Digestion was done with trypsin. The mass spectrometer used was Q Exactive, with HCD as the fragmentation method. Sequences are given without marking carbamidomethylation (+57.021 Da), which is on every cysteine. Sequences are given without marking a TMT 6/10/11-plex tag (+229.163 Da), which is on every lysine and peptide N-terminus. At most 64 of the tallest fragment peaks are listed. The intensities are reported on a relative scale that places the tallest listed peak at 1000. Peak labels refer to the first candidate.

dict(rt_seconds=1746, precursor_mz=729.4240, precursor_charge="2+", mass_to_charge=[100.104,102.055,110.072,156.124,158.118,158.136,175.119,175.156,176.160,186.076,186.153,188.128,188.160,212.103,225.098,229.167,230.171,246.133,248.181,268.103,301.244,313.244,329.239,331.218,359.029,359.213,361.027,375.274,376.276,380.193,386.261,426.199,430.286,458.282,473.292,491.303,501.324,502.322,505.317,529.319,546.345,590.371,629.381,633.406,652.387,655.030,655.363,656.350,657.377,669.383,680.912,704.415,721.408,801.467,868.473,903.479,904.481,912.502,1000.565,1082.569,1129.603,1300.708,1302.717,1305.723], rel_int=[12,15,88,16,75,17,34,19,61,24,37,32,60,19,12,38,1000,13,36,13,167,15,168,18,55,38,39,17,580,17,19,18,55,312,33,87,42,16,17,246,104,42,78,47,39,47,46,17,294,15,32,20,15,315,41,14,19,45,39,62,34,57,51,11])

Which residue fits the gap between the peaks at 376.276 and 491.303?
The two peaks differ by 115.027; this matches aspartate (D), residue mass 115.027.

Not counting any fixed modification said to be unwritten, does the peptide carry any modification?
No reportable modification.

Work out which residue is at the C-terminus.
Lysine, written K.

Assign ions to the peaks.
* 376.276 = y1
* 491.303 = y2
* 590.371 = y3
* 704.415 = y4
* 801.467 = y5
* 1000.565 = y7
* 1129.603 = y8
* 329.239 = b1
* 458.282 = b2
* 529.319 = b3
* 657.377 = b4
* 868.473 = b6
* 1082.569 = b8
* 473.292 = y2-H2O
* 912.502 = y6-NH3
* 301.244 = a1
* 430.286 = a2
* 501.324 = a3
* 629.381 = a4
* 212.103 = internal PN
* 426.199 = internal EAQP
* 102.055 = E immonium
* 230.171 = intact tag

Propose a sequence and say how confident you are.
VEAQPNVDK
Probability correct: 0.99

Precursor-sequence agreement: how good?
Since the calculated m/z is 729.4218, the error works out to +3.0 ppm.

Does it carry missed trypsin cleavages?
None were missed.

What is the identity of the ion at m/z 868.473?
That's b6 at m/z 868.473, in other words the first 6 residues (VEAQPN), charge 1+.